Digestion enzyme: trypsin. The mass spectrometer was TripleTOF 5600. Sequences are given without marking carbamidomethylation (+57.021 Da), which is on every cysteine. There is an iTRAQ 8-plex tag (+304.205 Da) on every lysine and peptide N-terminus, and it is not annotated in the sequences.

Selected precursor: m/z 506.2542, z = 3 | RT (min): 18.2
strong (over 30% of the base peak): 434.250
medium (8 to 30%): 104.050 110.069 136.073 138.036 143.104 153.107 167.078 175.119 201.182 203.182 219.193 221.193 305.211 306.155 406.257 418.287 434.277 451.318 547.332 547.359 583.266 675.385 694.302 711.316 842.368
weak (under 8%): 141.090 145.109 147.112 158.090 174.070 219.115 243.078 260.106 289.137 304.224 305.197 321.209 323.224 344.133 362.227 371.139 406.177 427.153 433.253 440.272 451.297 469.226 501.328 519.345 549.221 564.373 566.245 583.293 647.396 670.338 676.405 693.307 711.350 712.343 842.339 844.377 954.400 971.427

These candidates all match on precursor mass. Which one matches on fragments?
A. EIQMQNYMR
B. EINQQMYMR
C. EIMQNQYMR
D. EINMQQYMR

Choice A (EIQMQNYMR). Matched b and y fragment ions: 9 for A, 5 for B, 6 for C and 5 for D.

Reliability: very strong, 99%
Explained peaks: b1 434.250, immonium Y 136.073, y1 175.119, y6 842.368, b2 547.332, a1 406.257, y4 583.266, y5-NH3 694.302, y5 711.316, b3 675.385, y2 306.155, immonium M 104.050, tag ion 305.211, a2 519.345, y4-NH3 566.245, internal QM 260.106, y3 469.226, y1-NH3 158.090, y2-NH3 289.137, a3 647.396